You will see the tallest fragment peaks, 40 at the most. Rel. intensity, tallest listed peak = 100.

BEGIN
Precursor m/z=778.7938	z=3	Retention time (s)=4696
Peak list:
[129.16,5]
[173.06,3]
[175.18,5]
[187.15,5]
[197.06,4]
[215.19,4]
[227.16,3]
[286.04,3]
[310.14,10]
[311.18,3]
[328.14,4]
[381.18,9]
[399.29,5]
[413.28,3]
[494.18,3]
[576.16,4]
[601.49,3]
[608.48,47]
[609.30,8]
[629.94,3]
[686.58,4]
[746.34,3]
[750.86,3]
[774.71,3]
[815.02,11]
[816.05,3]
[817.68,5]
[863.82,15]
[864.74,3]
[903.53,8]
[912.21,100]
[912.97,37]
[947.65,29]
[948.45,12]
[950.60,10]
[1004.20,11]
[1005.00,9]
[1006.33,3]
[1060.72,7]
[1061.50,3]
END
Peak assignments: y1 +R = 175.18; y3(2+) +VA = 173.06; y11(2+) = 601.49; y12(2+) +G = 629.94; y13(2+) +L = 686.58; y14(2+) +E = 750.86; y15(2+) +Q = 815.02; y16(2+) +P = 863.82; y16(3+) = 576.16; y17(2+) +P = 912.21; y17(3+) = 608.48; y18(2+) +A = 947.65; y19(2+) +L = 1004.20; y20(2+) +I = 1060.72; b2 +LT = 215.19; b2-18 = 197.06; b3-18 = 310.14; a2 = 187.15; a4 = 413.28
Interpretation: LTILAPPQELGPPPAQRIPVAR [very strong]
Chemical formula: C107H180N30O28; Theoretical neutral mass: 2333.3583 Da; Cleavages seen: 12 of 21; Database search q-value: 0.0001; Neutral mass: 2333.360 Da

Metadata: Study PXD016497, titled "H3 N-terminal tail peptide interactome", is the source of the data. The material is from Xenopus laevis. Experimental condition: material: egg extract; extract: biotinylated H3.3 N-terminal tail peptide pull-down, streptavidin beads. Protease for the digest: trypsin. Spectra from Orbitrap Fusion, fragmentation method HCD. Fragment tolerance: 0.5 m/z.